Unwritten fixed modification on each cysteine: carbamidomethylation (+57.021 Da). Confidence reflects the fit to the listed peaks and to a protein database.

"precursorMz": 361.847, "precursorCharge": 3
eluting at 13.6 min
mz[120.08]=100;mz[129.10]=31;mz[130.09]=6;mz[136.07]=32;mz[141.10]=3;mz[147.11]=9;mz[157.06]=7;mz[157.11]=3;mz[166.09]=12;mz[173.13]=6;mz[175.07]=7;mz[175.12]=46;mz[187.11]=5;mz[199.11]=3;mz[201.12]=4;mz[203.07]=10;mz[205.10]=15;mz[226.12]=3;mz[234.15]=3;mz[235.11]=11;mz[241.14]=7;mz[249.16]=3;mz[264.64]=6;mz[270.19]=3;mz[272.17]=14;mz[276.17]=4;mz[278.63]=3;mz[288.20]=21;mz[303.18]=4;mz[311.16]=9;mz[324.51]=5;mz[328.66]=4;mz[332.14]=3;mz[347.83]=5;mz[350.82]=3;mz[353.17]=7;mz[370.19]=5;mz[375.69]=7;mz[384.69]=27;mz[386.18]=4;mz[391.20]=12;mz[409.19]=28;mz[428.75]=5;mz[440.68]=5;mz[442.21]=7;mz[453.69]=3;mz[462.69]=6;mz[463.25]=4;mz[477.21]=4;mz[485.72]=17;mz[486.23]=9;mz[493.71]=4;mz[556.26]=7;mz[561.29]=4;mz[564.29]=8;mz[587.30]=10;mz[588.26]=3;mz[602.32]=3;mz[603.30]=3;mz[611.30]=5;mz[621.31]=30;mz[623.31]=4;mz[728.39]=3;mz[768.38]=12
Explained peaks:
mz,ion
120.08,immonium F
175.12,y1+
621.31,y5+
384.69,y6++
485.72,y8++
768.38,y6+
203.07,int(SD)
311.16,y5++
564.29,y4+
442.21,y7++
375.69,y6-H2O++
175.07,int(SD-CO)
173.13,a2+
201.12,b2+
463.25,y3+
477.21,y8-NH3++
603.30,y5-H2O+
157.11,y1-H2O+
Peptide: ISDFGTCKR 99%
Modified residues: only the fixed ones | Elemental formula: C45H74N14O15S | Theoretical neutral mass: 1082.5179 Da | Share of listed intensity explained: 46% | Bond coverage: 7 of 8 | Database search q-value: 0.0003 | Protein's organism: Caenorhabditis elegans | Precursor neutral mass: 1082.519 Da

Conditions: The sample comes from Caenorhabditis elegans. The sample: material: embryos; treatment: heat stress (26 °C); extract: GFP-Trap immunoprecipitation. Cleaved with trypsin. MS2 spectra: HCD, acquired on Orbitrap Exploris 480.